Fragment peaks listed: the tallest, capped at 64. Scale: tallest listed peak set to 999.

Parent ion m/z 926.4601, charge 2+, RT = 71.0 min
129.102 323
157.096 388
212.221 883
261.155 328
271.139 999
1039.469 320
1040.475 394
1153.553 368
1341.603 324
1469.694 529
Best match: GVNLGASTITANYDDVNK (confidence 60%)
Measured neutral mass: 1850.906 Da
Fragment matches: 129.102 = a2 | 157.096 = b2 | 261.155 = y2 | 271.139 = b3 | 1039.469 = y9 | 1040.475 = y9 M+1

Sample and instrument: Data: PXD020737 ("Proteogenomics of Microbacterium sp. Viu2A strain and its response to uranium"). The sample derives from Microbacterium sp. Recorded for this sample: strain: Viu2A. Digestion was done with trypsin. The instrument in this experiment was Q Exactive HF.